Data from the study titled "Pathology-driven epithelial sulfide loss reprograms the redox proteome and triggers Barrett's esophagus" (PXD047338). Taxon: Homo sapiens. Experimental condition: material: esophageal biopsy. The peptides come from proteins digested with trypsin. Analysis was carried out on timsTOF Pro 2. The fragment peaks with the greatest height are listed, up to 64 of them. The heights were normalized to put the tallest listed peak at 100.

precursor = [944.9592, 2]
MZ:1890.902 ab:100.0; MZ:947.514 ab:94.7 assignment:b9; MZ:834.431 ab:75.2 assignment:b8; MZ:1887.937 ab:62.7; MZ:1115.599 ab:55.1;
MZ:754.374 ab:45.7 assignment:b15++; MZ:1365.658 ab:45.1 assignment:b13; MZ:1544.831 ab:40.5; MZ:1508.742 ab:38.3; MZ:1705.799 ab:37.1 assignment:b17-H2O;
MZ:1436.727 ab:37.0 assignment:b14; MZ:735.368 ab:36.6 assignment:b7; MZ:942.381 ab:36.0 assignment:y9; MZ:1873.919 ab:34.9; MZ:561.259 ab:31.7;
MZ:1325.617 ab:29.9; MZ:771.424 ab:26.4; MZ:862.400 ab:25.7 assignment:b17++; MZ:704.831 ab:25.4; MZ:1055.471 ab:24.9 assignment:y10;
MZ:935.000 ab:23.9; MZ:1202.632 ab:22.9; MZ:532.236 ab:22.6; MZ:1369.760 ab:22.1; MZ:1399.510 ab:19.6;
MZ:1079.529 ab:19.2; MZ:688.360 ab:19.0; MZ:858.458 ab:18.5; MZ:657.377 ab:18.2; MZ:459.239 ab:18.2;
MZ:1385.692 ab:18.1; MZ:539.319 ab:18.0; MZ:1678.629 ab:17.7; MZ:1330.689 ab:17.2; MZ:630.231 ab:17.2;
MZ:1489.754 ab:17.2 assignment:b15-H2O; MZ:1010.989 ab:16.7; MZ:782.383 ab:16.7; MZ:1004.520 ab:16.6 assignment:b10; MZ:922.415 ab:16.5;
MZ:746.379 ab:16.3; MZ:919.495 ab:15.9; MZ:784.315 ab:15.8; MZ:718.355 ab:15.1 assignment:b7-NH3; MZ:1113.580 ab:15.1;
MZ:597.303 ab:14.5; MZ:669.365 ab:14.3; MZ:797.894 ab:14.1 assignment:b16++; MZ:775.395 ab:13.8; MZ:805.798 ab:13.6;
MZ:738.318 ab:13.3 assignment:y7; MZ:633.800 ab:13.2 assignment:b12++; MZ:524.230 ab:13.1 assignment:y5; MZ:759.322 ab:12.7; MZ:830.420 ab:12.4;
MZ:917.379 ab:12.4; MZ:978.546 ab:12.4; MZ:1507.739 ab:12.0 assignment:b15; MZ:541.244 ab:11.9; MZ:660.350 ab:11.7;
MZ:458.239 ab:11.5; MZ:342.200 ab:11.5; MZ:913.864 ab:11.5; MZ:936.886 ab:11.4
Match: AGYTDKVVIGM[+15.9949]DVAASEF
Confidence: 99%
Mods: oxidation on M11
Error: +6.0 ppm
Intensity explained: 36%
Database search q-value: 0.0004
Organism: Homo sapiens
Neutral mass: 1887.904 Da